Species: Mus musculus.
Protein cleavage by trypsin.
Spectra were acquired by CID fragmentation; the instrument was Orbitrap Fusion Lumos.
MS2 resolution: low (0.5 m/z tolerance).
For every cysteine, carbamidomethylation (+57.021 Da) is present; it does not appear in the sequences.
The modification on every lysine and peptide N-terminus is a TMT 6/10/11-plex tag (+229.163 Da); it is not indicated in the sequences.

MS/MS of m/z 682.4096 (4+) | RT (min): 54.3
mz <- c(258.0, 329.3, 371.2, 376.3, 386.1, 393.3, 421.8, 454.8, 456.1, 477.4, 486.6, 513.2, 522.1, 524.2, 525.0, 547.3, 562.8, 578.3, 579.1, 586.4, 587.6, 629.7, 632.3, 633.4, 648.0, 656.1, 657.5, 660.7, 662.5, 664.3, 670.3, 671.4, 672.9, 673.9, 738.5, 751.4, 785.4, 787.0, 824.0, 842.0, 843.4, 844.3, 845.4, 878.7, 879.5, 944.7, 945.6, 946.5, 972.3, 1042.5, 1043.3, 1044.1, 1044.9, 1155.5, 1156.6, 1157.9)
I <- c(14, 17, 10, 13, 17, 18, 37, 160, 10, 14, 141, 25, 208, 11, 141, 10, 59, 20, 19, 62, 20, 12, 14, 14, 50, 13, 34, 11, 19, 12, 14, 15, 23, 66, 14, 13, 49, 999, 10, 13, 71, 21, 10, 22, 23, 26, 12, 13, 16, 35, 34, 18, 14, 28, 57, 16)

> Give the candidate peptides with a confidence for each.
SGLVAQGEALPIPGAHRPGLVTK
Probability correct: 99%
Lower-ranked matches: n/a

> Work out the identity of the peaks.
454.8 y11^3; 522.1 b9^2; 525.0 y13^3; 578.3 b10^2; 586.4 b4; 587.6 b4+i; 648.0 y17^3; 657.5 b5; 785.4 b6; 878.7 y15^2; 1042.5 b9; 1155.5 b10

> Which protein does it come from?
Cytosolic 10-formyltetrahydrofolate dehydrogenase (Aldh1l1, Q8R0Y6), residues 252 to 274.

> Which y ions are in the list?
y11, y13, y15 and y17.